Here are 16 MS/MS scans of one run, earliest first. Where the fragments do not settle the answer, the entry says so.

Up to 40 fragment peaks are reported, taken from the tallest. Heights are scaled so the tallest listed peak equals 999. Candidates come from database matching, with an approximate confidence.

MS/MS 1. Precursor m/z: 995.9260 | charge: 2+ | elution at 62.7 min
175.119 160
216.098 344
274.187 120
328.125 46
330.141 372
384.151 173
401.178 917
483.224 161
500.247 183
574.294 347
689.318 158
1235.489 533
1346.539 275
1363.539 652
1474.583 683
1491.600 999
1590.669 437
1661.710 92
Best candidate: TNNAVQQN(-17.03)GYNDDGNEVR (prob. 35%); or TNNAVQQNGYN(-17.03)DDGNEVR (prob. 35%); or something unlisted (prob. 30%)
The fragments leave the site open.
Assigned peaks under the best match: y1 (175.12), y2 (274.19), y5 (574.29), y6 (689.32), y11 (1235.49), y12 (1363.54), y13 (1491.60), y14 (1590.67), y15 (1661.71), b2 (216.10), b3 (330.14), b4 (401.18), b5 (500.25), b14 (1474.58), b4-NH3 (384.15), b5-NH3 (483.22)

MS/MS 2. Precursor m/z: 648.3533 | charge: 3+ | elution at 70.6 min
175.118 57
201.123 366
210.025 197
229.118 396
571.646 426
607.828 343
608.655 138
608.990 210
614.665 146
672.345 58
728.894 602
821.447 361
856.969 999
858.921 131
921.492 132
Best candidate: VEAGKLEVRPETTQVER selected as M+2 (prob. 75%); or VEAGKLEVRPESTQLER selected as M+2 (prob. 15%)
The evidence is split between these peptides.
Assigned peaks under the best match: y1 (175.12), y10²⁺ (607.83), y11²⁺ (672.35), y12²⁺ (728.89), y14²⁺ (821.45), y15²⁺ (856.97), y15³⁺ (571.65), y16²⁺ (921.49), y16³⁺ (614.67), b2 (229.12), a2 (201.12)

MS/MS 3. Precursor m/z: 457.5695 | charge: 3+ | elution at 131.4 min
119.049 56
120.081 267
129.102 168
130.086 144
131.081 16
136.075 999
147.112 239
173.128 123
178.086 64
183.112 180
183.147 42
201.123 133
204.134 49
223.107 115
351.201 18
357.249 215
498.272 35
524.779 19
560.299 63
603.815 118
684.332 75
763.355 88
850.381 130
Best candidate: YSAFC(+57.02)LRDPIK selected as M+1 (prob. 99%)
Modified residues: carbamidomethylation on C5
Calculated monoisotopic mass: 1368.6860 Da
From protein: Glycosyl transferase, group 2 family protein (PP_1793, Q88LY3)
Residues the ladder does not order: F4-D8, P9-I10
Assigned peaks: y1 (147.11), y3 (357.25), y8²⁺ (524.78), y9²⁺ (560.30), y10²⁺ (603.82), y1-H2O (129.10), y1-NH3 (130.09), a2 (223.11), imm. F (120.08), imm. Y (136.08)

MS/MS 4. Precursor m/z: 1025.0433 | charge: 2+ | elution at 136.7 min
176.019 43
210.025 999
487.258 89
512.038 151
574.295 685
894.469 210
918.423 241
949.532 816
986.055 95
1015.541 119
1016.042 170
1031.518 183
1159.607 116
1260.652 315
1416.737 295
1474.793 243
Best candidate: LFGGGSLGVTKLTQDSPGASR selected as M+1 (prob. 90%)
Modified residues: none
Calculated monoisotopic mass: 2047.0698 Da
From protein: Outer membrane protein H1 (oprH, Q88NM2)
Residues the ladder does not order: L1-F2, G3-L7, G8-V9, T13-D15, P17-R21
Assigned peaks: y5 (487.26), y6 (574.30), y9 (918.42), y10 (1031.52), y11 (1159.61), y12 (1260.65), y14 (1416.74), y19²⁺ (894.47), b15 (1474.79), precursor-H2O²⁺ (1015.54), precursor-NH3²⁺ (1016.04)

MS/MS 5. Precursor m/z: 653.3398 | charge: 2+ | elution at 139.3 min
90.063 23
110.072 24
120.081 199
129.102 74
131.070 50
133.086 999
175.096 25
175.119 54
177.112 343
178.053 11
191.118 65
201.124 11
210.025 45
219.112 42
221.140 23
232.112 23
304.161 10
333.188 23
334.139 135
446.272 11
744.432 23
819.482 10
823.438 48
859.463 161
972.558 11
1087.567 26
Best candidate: FADLN(+0.98)GQLIASR (prob. 98%)
Modified residues: deamidation on N5
Calculated monoisotopic mass: 1304.6725 Da
From protein: Zinc finger/thioredoxin putative domain-containing protein (PP_4819, Q88DK6)
Residues the ladder does not order: F1-A2, G6-L8, A10-S11
Assigned peaks: y1 (175.12), y3 (333.19), y4 (446.27), y7 (744.43), y8 (859.46), y9 (972.56), y10 (1087.57), b2 (219.11), b3 (334.14), a2 (191.12), imm. F (120.08)

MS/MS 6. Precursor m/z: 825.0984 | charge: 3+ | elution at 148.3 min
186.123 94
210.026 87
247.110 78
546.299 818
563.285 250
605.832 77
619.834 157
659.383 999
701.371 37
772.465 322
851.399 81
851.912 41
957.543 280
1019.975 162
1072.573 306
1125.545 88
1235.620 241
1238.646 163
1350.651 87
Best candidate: GKLFVEHGQEIYN(+0.98)GQIIGLNSR (prob. 90%)
Modified residues: deamidation on N13
Calculated monoisotopic mass: 2472.2761 Da
From protein: Large ribosomal subunit assembly factor BipA (typA, Q88CY5)
Residues the ladder does not order: G1-K2, L3-E10, G14-Q15, G18-R22
Assigned peaks: y5 (546.30), y6 (659.38), y7 (772.47), y9 (957.54), y10 (1072.57), y11 (1235.62), b2 (186.12), b10²⁺ (563.29), b11 (1238.65), b11²⁺ (619.83), b12²⁺ (701.37)

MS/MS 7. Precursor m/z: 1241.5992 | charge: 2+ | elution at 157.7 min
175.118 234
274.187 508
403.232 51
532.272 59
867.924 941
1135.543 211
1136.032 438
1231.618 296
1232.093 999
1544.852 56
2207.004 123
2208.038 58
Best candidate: IPAWYDEAGQVYVGRNEEEVR selected as M+2 (prob. 90%)
Modified residues: none
Calculated monoisotopic mass: 2479.1768 Da
From protein: Valine--tRNA ligase (valS, Q88P76)
Residues the ladder does not order: I1-D6, E7-E17
Assigned peaks: y1 (175.12), y2 (274.19), y3 (403.23), y4 (532.27), y15²⁺ (867.92), b19 (2207.00), precursor-NH3²⁺ (1232.09)

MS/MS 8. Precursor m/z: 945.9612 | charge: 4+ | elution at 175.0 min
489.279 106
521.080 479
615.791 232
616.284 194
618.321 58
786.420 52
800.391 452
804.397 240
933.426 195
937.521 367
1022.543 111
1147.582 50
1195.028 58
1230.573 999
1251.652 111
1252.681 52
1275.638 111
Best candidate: YSDHIALPIQLPKEQAATEGEEQPAEEWETVNR selected as M+2 (prob. 85%); or something unlisted (prob. 15%)
Modified residues: none
Calculated monoisotopic mass: 3777.8122 Da
From protein: Chaperone protein HtpG (htpG, Q88FB9)
Residues the ladder does not order: Y1-L7, P8-L11, P12-Q23, P24-E26, T30-R33
Assigned peaks: y4 (489.28), y5 (618.32), y6 (804.40), y7 (933.43), y10 (1230.57), y10²⁺ (615.79), b7 (800.39), b11 (1251.65)

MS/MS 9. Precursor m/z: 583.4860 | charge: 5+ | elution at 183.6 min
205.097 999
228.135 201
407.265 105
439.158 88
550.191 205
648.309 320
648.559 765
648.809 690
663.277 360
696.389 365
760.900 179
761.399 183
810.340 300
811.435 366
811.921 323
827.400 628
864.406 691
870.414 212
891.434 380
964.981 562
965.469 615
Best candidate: GFVQDDAHIFC(+57.02)TEDQVKKEAADFIK selected as M+2 (prob. 90%)
Modified residues: carbamidomethylation on C11
Calculated monoisotopic mass: 2910.3858 Da
From protein: Threonine--tRNA ligase (thrS, Q88K27)
Residues the ladder does not order: G1-F2, V3-Q4, D5-I9, D14-D22, F23-K25
Assigned peaks: y3 (407.27), y12²⁺ (696.39), y13²⁺ (760.90), y14²⁺ (811.44), y15²⁺ (891.43), y16²⁺ (964.98), y21³⁺ (827.40), b2 (205.10), internal-VQ (228.14), internal-DDAH (439.16), y13²⁺ isotope (761.40)

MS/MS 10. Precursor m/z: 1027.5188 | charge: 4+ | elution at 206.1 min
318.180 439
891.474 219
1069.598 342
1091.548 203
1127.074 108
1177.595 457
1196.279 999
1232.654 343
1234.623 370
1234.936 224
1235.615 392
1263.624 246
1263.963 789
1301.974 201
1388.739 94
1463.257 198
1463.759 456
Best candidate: GFLSDPYGSEKPLFTITAQNADQYKDKLSPGQLAMFK selected as M+1 (prob. 60%); or something unlisted (prob. 40%)
Assigned peaks: y8 (891.47), y19²⁺ (1091.55), y20²⁺ (1127.07), y21²⁺ (1177.60), y26²⁺ (1463.26), y32³⁺ (1196.28), y33³⁺ (1234.62), y34³⁺ (1263.62), b3 (318.18), y34³⁺ isotope (1263.96), y26²⁺ isotope (1463.76)

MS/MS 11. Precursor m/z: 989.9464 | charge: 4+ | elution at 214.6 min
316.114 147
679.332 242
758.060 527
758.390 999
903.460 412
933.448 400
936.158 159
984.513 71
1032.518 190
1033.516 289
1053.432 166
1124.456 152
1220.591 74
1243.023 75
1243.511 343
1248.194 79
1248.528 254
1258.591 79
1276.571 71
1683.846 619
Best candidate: KSPYSMDANLLHISYEGGVLEDTWTEHEEDM(+15.99)WR selected as M+2 (prob. 60%); or something unlisted (prob. 40%)
Assigned peaks: y17²⁺ (1053.43), y20²⁺ (1243.02), b11 (1220.59), b12²⁺ (679.33)

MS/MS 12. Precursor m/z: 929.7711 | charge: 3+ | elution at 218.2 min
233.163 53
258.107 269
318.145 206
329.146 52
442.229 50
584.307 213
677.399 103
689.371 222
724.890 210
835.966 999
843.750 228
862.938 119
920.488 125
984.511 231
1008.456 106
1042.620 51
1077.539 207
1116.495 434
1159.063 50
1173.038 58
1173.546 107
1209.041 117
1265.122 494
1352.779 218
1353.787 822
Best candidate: LAGEAITDYNMIEDGDKVMVC(+57.02)LSGGK selected as M+1 (prob. 45%); or LAGEAITDFNM(+15.99)IEDGDKVMVC(+57.02)LSGGK selected as M+1 (prob. 15%); or something unlisted (prob. 40%)
The evidence is split between these peptides.
Assigned peaks under the best match: y18²⁺ (1008.46), y20²⁺ (1116.50), y21²⁺ (1173.04), b5 (442.23), y21²⁺ isotope (1173.55)

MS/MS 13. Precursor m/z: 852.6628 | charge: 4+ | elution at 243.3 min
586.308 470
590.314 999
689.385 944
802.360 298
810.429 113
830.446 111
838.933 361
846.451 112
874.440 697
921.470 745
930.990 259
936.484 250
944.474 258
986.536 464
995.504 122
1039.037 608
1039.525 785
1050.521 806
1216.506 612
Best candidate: DLFTHGMPAMDISELAEEYRISAELPGVDAK selected as M+2 (prob. 90%)
Modified residues: none
Calculated monoisotopic mass: 3404.6268 Da
From protein: Heat shock protein, HSP20 family (PP_3234, Q88HW9)
Residues the ladder does not order: D1-M7, P8-D11, E17-L25, P26-K31
Assigned peaks: y6 (586.31), y15²⁺ (838.93), y16²⁺ (874.44), y17²⁺ (930.99), y18²⁺ (995.50), y19²⁺ (1039.04), b7 (802.36), b11 (1216.51), y8-H2O (810.43)

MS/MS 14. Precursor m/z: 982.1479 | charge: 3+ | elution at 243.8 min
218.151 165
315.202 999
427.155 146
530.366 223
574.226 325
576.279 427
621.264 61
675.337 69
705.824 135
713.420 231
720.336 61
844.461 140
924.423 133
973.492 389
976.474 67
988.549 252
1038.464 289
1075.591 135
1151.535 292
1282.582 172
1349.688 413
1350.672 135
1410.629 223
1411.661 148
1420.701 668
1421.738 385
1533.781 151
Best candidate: ERGYDVGFNLMQIANC(+57.02)SESEIKALAK selected as M+1 (prob. 99%)
Modified residues: carbamidomethylation on C16
Calculated monoisotopic mass: 2942.4266 Da
From protein: Aldolase/synthase (PP_1791, Q88LY5)
Residues the ladder does not order: E1-D5, G7-F8, N15-C16, E18-I21, K22-L24, A25-K26
Assigned peaks: y2 (218.15), y5 (530.37), y9 (988.55), y10 (1075.59), y12 (1349.69), y12²⁺ (675.34), y13 (1420.70), y14 (1533.78), b5 (621.26), b6 (720.34), b8 (924.42), b9 (1038.46), b10 (1151.54), b10²⁺ (576.28), b11 (1282.58), b12 (1410.63), b12²⁺ (705.82)

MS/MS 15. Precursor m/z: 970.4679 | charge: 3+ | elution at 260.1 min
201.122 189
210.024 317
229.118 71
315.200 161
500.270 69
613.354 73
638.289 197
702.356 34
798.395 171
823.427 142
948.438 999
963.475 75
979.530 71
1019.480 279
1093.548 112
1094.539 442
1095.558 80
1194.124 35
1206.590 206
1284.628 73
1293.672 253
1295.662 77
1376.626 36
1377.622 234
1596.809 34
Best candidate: AVTDLLVSDLEEM(+15.99)VGNWAPNVADNYR selected as M+2 (prob. 55%); or AVTDLLVSDLEEM(+15.99)VGN(+0.98)WAPNVADNYR selected as M+1 (prob. 5%); or something unlisted (prob. 40%)
The 1 Da shift has two readings: isotope or deamidation.
Assigned peaks under the best match: y5 (638.29), y8 (948.44), y9 (1019.48), y12 (1376.63), b5 (500.27), b6 (613.35), y12 isotope (1377.62)

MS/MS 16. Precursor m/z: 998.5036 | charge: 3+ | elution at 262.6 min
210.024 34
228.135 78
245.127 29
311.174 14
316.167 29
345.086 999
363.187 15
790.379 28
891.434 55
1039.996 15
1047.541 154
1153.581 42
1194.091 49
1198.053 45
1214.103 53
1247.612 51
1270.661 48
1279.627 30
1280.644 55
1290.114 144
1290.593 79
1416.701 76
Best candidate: INGQSAGIDGDQWAKVANVPGLRC(+57.02)DPPR selected as M+2 (prob. 40%); or something unlisted (prob. 60%)
Assigned peaks: y11 (1280.64), b2 (228.14), b21²⁺ (1040.00)

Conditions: Organism: Pseudomonas putida KT2440. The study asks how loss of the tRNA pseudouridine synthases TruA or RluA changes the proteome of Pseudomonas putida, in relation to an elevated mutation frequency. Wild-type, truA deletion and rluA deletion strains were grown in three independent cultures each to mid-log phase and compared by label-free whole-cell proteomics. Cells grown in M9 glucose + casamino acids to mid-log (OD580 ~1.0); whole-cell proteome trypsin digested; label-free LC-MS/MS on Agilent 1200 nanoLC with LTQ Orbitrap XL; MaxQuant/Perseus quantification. The sample: strain: PaW85 (KT2440 isogenic); material: whole cells; genotype: rluA deletion; medium: M9 glucose + casamino acids; time: mid-log phase. Proteolysis: trypsin. MS/MS acquired on LTQ Orbitrap XL.